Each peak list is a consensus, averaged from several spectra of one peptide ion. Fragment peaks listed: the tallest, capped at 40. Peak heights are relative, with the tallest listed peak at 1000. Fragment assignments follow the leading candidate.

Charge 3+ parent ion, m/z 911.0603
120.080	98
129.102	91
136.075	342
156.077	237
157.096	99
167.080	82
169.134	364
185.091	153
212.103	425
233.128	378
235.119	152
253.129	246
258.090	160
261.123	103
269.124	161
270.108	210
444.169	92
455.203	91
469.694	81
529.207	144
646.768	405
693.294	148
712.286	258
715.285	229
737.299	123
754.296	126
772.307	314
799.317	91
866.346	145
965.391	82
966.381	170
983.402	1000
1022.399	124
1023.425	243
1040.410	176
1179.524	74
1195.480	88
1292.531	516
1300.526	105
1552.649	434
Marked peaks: imm. Y (136.075); y(1)+ (156.077); a(2)+ (157.096); b(2)-H2O+ (167.080); b(2)+ (185.091); int PN (212.103); int PY-CO (233.128); y(2)-H2O+ (235.119); y(2)+ (253.129); int PC[Carbamidomethyl] (258.090); int PY (261.123); int GPN (269.124); int PGD (270.108); int PC[Carbamidomethyl]W (444.169); int WGPN (455.203); b(5)+ (529.207); y(12)++ (646.768); y(6)+ (693.294); int PC[Carbamidomethyl]WGPN (712.286); b(6)+ (715.285); b(7)-H2O+ (754.296); b(7)+ (772.307); b(9)-H2O+ (965.391); b(9)-NH3+ (966.381); b(9)+ (983.402); y(9)+ (1023.425); b(11)+ (1179.524); y(11)+ (1195.480); y(12)+ (1292.531); y(14)+ (1552.649)
Possible identities: {"SPSPC[Carbamidomethyl]WGPNPVPYPGDLGC[Carbamidomethyl]HESSPH": "95%"}
Elemental formula: C119H167N33O38S2

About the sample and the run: The sample was taken from Homo sapiens. Peptides were fragmented with HCD.